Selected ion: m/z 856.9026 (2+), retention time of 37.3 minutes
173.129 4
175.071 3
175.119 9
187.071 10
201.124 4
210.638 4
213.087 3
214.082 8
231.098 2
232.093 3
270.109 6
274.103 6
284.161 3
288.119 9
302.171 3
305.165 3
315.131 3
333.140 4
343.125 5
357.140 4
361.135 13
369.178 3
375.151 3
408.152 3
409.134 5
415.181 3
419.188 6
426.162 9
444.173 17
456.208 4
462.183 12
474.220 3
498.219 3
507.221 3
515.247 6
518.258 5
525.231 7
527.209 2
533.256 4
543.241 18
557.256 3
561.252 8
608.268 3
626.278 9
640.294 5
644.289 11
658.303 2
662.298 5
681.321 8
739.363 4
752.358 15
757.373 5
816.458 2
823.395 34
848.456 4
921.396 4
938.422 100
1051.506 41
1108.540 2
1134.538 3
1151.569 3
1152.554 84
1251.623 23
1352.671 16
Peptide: SSGETVTIDAAYVDER [near certain, 99%]
PTMs: none | Molecular formula: C71H113N19O30 | Monoisotopic mass: 1711.7901 Da | Share of listed intensity explained: 83% | Organism: Cupriavidus necator | Neutral mass: 1711.791 Da
Assignments:
| m/z | ion |
|---|---|
| 938.42 | y8 |
| 1152.55 | y10 |
| 1051.51 | y9 |
| 823.40 | y7 |
| 1251.62 | y11 |
| 543.24 | b6-H2O |
| 444.17 | b5-H2O |
| 1352.67 | y12 |
| 752.36 | y6 |
| 361.14 | b4 |
| 462.18 | b5 |
| 644.29 | b7-H2O |
| 187.07 | int. GE |
| 288.12 | int. GET |
| 175.12 | y1 |
| 681.32 | y5 |
| 214.08 | b3-H2O |
| 561.25 | b6 |
| 419.19 | y3 |
| 270.11 | int. GET-H2O |
| 274.10 | int. SGE |
| 343.13 | b4-H2O |
| 757.37 | b8-H2O |
| 518.26 | y4 |
| 662.30 | b7 |
| 333.14 | a4 |
| 921.40 | y8-NH3 |
| 533.26 | a6 |
| 201.12 | int. TV |
| 173.13 | int. TV-CO |
| 232.09 | b3 |
| 375.15 | int. SGET |
| 175.07 | b2 |
| 213.09 | int. ET-H2O |
| 284.16 | int. TVT-H2O |
| 302.17 | int. TVT |
| 1134.54 | y10-H2O |
| 231.10 | int. ET |

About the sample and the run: The material is from Cupriavidus necator H16. Experimental condition: strain: H16 (DSM 428); genome: GCA_000009285.2; material: whole cells; setting: chemostat steady state; medium: minimal medium, ammonium limitation (fructose carbon source); dilution rate: 0.25 per hour. The digest was prepared with trypsin. The spectra come from Q Exactive HF, and fragmentation was by HCD.